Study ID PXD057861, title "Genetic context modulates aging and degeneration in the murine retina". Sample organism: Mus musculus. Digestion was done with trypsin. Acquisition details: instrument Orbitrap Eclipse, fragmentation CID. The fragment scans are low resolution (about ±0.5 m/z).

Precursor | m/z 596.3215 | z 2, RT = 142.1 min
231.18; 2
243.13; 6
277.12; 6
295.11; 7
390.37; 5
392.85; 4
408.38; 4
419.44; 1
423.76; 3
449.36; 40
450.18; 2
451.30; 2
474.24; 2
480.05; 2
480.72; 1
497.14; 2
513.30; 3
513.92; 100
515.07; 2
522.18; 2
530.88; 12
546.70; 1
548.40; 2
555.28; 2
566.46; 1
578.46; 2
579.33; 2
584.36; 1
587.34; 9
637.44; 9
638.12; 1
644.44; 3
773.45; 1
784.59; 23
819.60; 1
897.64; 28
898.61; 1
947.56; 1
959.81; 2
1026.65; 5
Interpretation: [+304.2071]-NFAFLEF - 99%
Theoretical neutral mass: 1190.6297 Da | Precursor neutral mass: 1190.628 Da | Order taken from the database: N1-A3
Fragment matches: y2-H2O 277.12; y2 295.11; y3-H2O 390.37; y3 408.38; b2-H2O 548.40; prec-H2O 2+ 587.34; b3 637.44; b4 784.59; b5 897.64; b5 isotope 898.61; b6 1026.65